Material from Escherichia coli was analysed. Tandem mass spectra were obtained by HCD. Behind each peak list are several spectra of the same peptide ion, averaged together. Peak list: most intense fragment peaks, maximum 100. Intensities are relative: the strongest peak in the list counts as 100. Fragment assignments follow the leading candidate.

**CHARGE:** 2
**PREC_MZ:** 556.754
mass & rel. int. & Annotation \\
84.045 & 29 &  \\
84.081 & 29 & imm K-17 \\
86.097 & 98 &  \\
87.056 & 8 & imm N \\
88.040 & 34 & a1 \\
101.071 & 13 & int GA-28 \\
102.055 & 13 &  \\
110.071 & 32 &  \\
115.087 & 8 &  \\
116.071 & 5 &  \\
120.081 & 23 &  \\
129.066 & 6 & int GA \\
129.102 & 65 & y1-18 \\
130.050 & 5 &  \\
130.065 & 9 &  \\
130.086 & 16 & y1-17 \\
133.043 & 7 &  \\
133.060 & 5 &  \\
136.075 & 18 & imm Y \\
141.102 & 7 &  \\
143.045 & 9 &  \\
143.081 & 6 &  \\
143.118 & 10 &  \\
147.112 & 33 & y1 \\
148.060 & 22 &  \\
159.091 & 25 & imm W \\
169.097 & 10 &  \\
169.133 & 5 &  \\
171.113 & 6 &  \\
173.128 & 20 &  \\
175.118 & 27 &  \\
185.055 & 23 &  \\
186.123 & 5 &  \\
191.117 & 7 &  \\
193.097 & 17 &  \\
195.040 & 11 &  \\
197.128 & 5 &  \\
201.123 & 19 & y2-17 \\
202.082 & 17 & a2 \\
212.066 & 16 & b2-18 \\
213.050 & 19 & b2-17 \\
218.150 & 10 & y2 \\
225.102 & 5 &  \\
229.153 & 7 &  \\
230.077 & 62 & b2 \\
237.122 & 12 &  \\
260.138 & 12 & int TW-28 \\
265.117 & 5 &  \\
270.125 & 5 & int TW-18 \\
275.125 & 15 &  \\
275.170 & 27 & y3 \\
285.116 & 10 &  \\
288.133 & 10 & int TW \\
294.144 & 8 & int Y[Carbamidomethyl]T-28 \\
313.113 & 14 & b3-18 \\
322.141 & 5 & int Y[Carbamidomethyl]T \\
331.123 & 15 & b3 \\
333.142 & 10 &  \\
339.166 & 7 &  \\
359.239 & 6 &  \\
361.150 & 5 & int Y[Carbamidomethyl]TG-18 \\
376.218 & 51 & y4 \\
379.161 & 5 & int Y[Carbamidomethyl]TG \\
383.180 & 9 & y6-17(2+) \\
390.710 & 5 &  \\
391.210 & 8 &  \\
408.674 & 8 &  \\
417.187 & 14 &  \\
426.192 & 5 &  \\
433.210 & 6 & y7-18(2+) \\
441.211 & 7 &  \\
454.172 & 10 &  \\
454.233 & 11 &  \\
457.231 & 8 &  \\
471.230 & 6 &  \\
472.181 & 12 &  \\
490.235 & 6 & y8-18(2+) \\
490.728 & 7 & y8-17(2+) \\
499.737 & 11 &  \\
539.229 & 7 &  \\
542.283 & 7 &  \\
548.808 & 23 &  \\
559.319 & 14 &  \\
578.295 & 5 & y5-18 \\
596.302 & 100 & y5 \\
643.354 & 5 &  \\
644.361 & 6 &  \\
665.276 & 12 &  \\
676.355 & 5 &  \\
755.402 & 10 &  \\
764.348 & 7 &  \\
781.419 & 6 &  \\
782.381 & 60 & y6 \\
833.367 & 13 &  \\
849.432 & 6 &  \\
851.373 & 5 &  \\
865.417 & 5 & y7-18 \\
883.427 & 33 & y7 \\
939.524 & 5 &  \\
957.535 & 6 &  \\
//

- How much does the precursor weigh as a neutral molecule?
  It is 1111.493 Da, since (m/z − 1.00728) × 2 gives that value.

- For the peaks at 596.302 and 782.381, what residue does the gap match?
  The residue matching the gap of 186.079 is tryptophan (W), residue mass 186.079.

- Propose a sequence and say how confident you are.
  DNTWY[Carbamidomethyl]TGAK
Posterior probability: 99%
Lower-ranked matches: n/a

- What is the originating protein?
  Outer membrane protein A (ompA, P0A910), residues 25 to 33.